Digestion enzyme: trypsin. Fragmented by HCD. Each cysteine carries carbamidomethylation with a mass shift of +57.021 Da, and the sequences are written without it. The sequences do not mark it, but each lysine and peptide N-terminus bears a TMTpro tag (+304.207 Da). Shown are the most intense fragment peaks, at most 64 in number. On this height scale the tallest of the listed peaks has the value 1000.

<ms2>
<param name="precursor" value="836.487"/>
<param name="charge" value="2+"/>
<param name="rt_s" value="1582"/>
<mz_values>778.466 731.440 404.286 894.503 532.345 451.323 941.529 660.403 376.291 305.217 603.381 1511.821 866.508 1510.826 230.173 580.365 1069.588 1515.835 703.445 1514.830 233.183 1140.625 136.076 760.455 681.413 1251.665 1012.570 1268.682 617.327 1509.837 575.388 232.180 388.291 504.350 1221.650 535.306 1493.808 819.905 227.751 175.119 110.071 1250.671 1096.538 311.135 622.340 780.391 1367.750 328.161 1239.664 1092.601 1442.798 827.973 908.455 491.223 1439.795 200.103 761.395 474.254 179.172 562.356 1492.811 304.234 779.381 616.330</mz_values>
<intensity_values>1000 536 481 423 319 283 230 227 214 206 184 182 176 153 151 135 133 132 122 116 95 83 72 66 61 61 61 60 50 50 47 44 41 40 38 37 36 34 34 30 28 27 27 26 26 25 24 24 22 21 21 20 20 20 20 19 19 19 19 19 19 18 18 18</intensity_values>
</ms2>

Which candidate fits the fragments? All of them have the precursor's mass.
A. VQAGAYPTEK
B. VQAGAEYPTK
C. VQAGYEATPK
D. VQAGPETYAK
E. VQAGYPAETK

VQAGAYPTEK, candidate A.

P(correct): 99%
Assigned peaks:
136.076  imm(Y)
200.103  int(QA)
305.217  intact tag
328.161  int(QAGA)
376.291  a1
404.286  b1
451.323  y1
504.350  a2
532.345  b2
562.356  y2-18
575.388  a3
580.365  y2
603.381  b3
660.403  b4
681.413  y3
703.445  a5
731.440  b5
760.455  y4-18
778.466  y4
827.973  prec-17(2+)
866.508  a6
894.503  b6
941.529  y5
1012.570  y6
1069.588  y7
1092.601  b8
1140.625  y8
1221.650  b9
1250.671  y9-18
1251.665  y9-17
1268.682  y9